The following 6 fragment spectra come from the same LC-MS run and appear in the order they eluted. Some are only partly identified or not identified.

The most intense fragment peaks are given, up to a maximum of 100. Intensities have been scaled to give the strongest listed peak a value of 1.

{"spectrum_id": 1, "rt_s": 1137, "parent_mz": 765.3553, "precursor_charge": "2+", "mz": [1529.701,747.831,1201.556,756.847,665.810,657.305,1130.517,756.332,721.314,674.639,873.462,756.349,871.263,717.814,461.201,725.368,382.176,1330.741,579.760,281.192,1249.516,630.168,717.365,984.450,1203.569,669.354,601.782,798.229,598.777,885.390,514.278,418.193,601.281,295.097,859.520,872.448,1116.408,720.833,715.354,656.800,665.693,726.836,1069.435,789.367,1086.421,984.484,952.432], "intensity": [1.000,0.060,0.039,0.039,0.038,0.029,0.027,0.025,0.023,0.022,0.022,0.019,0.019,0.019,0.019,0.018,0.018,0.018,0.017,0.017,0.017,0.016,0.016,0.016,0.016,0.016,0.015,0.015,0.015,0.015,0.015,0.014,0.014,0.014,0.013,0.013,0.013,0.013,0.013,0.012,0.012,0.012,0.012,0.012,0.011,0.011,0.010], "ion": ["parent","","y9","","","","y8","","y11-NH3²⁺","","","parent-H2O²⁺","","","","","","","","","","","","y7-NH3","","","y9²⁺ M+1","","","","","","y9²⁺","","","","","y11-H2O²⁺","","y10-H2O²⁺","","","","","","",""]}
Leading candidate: AQEAEENY[+79.9663]VIKR
ID confidence: 90%
Matched intensity: 63%

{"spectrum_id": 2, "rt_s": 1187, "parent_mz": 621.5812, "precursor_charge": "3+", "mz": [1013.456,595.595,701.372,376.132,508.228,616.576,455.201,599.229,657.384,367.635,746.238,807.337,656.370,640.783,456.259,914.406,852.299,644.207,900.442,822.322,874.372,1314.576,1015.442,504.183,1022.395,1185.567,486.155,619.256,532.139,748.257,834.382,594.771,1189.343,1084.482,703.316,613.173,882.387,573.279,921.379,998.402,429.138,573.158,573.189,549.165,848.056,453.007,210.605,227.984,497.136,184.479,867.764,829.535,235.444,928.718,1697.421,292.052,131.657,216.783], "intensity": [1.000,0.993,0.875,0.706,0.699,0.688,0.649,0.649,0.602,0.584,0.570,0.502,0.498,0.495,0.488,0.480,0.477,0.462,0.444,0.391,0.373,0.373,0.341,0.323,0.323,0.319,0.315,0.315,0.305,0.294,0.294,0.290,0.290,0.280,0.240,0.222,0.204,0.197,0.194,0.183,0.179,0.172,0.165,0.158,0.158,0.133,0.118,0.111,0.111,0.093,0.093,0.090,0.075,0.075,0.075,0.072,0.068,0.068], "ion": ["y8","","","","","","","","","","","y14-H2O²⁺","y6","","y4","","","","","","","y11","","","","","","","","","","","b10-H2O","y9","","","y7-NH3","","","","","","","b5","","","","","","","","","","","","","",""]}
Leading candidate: C[+57.0215]ADDSETANY[+79.9663]ISAHTK
ID confidence: 90%
Matched intensity: 19%

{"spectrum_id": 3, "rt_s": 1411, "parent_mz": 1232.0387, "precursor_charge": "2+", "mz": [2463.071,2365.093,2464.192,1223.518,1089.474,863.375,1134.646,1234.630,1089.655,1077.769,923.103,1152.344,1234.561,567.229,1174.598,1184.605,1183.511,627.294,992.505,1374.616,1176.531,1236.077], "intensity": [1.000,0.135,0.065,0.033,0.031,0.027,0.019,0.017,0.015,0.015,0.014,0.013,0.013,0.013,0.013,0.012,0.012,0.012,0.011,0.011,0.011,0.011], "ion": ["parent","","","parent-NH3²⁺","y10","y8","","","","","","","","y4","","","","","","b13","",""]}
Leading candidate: LQQGAGLES[+79.9663]PQGQPEPGAAS[+79.9663]PQR
ID confidence: 60%

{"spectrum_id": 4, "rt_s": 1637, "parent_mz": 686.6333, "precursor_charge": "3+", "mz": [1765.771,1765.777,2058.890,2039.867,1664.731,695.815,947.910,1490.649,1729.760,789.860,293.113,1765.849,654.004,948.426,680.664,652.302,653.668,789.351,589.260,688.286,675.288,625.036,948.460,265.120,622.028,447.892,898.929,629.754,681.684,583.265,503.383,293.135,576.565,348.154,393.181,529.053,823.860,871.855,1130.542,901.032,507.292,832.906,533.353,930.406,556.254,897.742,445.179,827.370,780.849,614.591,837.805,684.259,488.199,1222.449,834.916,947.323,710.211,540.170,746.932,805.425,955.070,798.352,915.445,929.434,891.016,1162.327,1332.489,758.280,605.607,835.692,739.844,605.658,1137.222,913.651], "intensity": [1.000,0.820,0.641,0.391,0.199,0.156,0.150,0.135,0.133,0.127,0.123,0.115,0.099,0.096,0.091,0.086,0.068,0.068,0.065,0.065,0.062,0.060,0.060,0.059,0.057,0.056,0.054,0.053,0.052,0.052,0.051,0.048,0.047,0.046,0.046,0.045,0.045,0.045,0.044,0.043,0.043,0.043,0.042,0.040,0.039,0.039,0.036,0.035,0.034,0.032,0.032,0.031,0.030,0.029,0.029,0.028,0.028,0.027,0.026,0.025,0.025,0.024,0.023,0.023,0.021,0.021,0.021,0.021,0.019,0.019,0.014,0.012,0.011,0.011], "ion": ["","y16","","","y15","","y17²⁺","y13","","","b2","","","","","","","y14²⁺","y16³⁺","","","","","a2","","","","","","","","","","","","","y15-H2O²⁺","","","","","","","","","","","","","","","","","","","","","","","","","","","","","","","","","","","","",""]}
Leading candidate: YETSSTSAGDRY[+79.9663]DSLLGR
ID confidence: 45%
Alternative assignments: YETSSTSAGDRYDS[+79.9663]LLGR (prob. 25%); YETSSTS[+79.9663]AGDRYDSLLGR (prob. 5%); YETSS[+79.9663]TSAGDRYDSLLGR (prob. 5%)

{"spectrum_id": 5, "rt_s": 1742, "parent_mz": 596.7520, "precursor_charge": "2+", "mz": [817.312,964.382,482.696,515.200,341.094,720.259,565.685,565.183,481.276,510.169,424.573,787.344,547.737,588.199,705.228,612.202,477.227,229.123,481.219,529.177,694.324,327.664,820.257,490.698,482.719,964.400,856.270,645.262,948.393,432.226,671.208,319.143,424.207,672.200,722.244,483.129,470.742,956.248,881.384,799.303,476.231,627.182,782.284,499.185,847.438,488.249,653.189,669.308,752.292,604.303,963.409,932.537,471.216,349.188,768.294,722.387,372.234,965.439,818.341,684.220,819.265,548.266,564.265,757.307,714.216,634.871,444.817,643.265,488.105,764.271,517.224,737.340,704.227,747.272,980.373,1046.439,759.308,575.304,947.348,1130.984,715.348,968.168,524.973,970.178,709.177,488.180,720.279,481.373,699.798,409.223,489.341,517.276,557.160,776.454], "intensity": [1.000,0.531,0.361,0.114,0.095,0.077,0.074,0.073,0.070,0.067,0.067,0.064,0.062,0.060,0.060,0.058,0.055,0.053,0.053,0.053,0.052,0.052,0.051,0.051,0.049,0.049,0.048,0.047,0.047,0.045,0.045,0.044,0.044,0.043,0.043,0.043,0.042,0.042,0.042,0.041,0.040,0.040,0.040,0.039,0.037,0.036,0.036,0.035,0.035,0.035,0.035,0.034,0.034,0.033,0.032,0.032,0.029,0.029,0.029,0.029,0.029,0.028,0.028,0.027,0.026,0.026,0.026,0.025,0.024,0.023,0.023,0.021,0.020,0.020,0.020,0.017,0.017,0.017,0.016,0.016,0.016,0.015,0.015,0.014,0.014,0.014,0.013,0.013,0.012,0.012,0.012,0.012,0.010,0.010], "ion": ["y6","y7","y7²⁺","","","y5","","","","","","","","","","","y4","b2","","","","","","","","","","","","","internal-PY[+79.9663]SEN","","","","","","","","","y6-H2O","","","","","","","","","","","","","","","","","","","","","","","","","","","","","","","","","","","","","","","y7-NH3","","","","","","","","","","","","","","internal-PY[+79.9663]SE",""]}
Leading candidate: DIFPY[+79.9663]SENK
ID confidence: 95%
Matched intensity: 41%

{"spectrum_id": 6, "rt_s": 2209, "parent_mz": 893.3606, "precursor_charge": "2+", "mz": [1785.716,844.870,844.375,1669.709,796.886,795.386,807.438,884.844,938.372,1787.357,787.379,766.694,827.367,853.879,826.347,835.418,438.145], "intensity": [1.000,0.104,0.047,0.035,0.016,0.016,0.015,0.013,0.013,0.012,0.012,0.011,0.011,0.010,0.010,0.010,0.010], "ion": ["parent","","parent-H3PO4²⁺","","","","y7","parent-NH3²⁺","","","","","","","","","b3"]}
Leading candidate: RNS[+79.9663]SEASS[+79.9663]GDFLDLK
ID confidence: 15%
Alternative assignments: RNS[+79.9663]SEAS[+79.9663]SGDFLDLK (prob. 15%); RNS[+79.9663]S[+79.9663]EASSGDFLDLK (prob. 10%); RNSS[+79.9663]EASS[+79.9663]GDFLDLK (prob. 5%)

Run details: The sample was prepared from Homo sapiens. Sample conditions: strain: HEK293T; material: cell lysate; extract: TiO2 phosphopeptide enrichment. Proteins were proteolysed with trypsin.